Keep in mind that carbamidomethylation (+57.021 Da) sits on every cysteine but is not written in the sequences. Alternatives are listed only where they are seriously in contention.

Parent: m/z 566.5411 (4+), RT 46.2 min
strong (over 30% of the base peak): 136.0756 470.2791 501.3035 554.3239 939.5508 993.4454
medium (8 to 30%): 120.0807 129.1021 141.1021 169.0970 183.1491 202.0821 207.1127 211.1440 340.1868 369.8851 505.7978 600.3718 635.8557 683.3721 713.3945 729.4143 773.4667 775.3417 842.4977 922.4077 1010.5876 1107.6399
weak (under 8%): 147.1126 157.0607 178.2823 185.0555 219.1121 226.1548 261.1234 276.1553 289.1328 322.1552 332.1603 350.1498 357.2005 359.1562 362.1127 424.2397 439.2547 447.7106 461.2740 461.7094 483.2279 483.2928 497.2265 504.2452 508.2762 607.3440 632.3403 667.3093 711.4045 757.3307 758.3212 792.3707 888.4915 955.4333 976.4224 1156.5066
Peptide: SNCKPSTFAYPAPLEVPKEK (confident, 99%)
Formula: C102H159N25O31S | Precursor error: -0.1 ppm | Explained intensity: 88% | Backbone bonds with an ion: 14 of 19 | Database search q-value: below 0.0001 | Protein: 26S proteasome non-ATPase regulatory subunit 1 (PSMD1, Q99460) | Position in protein: 804-823 | Neutral mass: 2262.135 Da | Order taken from the database: S1-N2, K4-T7, P17-K18
Fragment matches:
- 470.2791: y8++
- 939.5508: y8
- 136.0756: imm(Y)
- 554.3239: y10++
- 501.3035: y4
- 993.4454: b9
- 729.4143: y6
- 120.0807: imm(F)
- 169.0970: int(PA)
- 635.8557: y11++
- 1107.6399: y10
- 842.4977: y7
- 141.1021: int(PA-CO)
- 369.8851: y10+++
- 600.3718: y5
- 129.1021: y1-H2O
- 505.7978: y9++
- 183.1491: int(PL-CO)
- 775.3417: b7
- 1010.5876: y9
- 202.0821: b2
- 340.1868: int(PLE)
- 211.1440: int(PL)
- 922.4077: b8
- 332.1603: int(AYP)
- 1156.5066: b10
- 508.2762: int(PAPLE)
- 497.2265: b9++
- 362.1127: b3
- 757.3307: b7-H2O
- 261.1234: int(YP)
- 461.2740: y8-H2O++
- 504.2452: int(PSTFA)
- 226.1548: int(KP)
- 289.1328: int(CK)
- 976.4224: b9-NH3
- 439.2547: int(PLEV)
- 147.1126: y1
- 607.3440: int(PAPLEV)
- 219.1121: int(FA)
- 667.3093: int(PSTFAY)
- 276.1553: y2
- 424.2397: y11+++
- 461.7094: b8++
- 483.2928: y4-H2O
- 711.4045: y6-H2O
- 185.0555: b2-NH3

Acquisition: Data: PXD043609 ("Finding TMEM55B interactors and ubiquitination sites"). organism=Homo sapiens. Recorded for this sample: strain: U2OS; material: cells; genotype: overexpression of TMEM55B-GFP; extract: GFP immunoprecipitation, gel bands. The protease used was trypsin. These are HCD spectra acquired on Orbitrap Fusion Lumos.